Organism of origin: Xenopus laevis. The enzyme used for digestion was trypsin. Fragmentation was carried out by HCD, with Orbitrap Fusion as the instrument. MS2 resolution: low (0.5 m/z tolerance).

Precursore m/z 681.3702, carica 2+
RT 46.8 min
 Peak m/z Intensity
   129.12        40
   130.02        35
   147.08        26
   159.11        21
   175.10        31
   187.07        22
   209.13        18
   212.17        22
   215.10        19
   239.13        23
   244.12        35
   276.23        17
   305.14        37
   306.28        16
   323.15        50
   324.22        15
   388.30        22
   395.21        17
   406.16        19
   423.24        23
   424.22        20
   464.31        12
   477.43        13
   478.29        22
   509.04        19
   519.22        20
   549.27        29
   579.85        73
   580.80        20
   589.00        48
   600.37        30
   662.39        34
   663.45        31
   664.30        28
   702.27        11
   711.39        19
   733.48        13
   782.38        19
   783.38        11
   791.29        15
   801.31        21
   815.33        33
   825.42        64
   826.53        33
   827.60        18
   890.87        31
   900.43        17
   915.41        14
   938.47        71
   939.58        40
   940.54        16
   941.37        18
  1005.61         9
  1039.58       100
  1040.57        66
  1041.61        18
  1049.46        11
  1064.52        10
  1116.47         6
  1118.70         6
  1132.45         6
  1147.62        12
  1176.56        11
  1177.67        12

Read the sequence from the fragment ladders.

With a charge of 2+, the precursor at m/z 681.3702 amounts to 1360.726 Da as a neutral molecule.

Here is the y series, read from the C-terminus and starting from water plus a proton (19.018):
y1 175.10: +156.08 = R
y(n) 478.29: +303.19 = a gap (could be F + R, or M(+15.99) + R, in either order)
y(n) 549.27: +70.98 = A
y(n) 662.39: +113.12 = L/I
y(n) 825.42: +163.03 = Y
y(n) 938.47: +113.05 = L/I
y(n) 1039.58: +101.11 = T
y(n) 1176.56: +136.98 = H
Beyond the last y ion, up to the whole peptide (MH+): 185.17 = a gap (could be A + N, or G + K/Q, in either order)

Series: b; read from: N-terminus; start: a proton (1.007):
b(n) 323.15: +322.14 = residues left unassigned
b(n) 424.22: +101.07 = T
b(n) 941.37: +517.15 = residues left unassigned
Gap between the last b ion and the whole peptide (MH+, less water): 402.35 = residues left unassigned

From b 941.37, y 478.29 and the neutral mass: 56.92 = G
From b 941.37, y 175.10 and the neutral mass: 246.27 = a gap (could be D + M, or F + V, or M(+15.99) + V, in either order)

Reading, N- to C-terminus: <185.17>HTLYLAG<246.27>R (unresolved stretches are given as masses). Leu and Ile weigh the same, so both are written L.

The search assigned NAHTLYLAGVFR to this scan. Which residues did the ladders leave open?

Gap 185.17 -> NA (185.080)
Gap 246.27 -> VF (246.137)
The whole peptide comes to 1360.725 Da, against 1360.726 measured.

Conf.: very high
Explained peaks: 175.10 y1, 305.14 b3-H2O, 323.15 b3, 406.16 b4-H2O, 424.22 b4, 478.29 y4, 519.22 b5-H2O, 549.27 y5, 589.00 y10++, 662.39 y6, 825.42 y7, 826.53 y7 M+1, 938.47 y8, 939.58 y8 M+1, 941.37 b9, 1039.58 y9, 1176.56 y10